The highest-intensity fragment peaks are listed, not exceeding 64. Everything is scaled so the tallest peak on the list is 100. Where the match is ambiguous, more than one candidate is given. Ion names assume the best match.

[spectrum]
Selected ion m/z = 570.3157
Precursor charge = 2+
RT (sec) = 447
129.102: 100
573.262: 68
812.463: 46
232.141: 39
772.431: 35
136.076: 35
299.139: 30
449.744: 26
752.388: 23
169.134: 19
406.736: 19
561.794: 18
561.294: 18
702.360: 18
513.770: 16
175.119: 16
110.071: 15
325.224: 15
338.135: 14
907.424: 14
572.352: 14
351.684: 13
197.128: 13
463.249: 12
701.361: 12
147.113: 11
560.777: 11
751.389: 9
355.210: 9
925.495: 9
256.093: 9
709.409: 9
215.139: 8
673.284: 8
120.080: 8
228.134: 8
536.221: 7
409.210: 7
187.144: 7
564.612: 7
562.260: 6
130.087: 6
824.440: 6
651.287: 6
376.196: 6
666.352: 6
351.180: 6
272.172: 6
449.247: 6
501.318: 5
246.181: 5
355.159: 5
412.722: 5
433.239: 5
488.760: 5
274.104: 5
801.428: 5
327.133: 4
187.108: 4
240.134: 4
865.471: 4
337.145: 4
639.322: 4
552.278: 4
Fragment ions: 175.119 y1 | 501.318 y4 | 572.352 y5 | 709.409 y6 | 355.210 y6²⁺ | 824.440 y7 | 412.722 y7²⁺ | 925.495 y8 | 463.249 y8²⁺ | 513.770 y9²⁺ | 215.139 b2 | 639.322 b6 | 197.128 b2-H2O | 187.144 a2 | 561.794 prec-NH3²⁺ | 110.071 immonium H
Possible sequences: {"LTTDHAVINR": 0.90}
Modifications: none
Monoisotopic mass: 1138.6095 Da
Matched intensity: 19%
Cleavages seen: 7 of 9
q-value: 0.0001
Order taken from the database: V7-N9

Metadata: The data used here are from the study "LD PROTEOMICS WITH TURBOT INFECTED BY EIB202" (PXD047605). Material from Scophthalmus maximus was analysed. Recorded for this sample: material: liver lipid droplets; time: 48 hours post-injection; treatment: PBS injection (control). The enzyme used for digestion was trypsin. Spectra were recorded on Q Exactive HF using HCD fragmentation.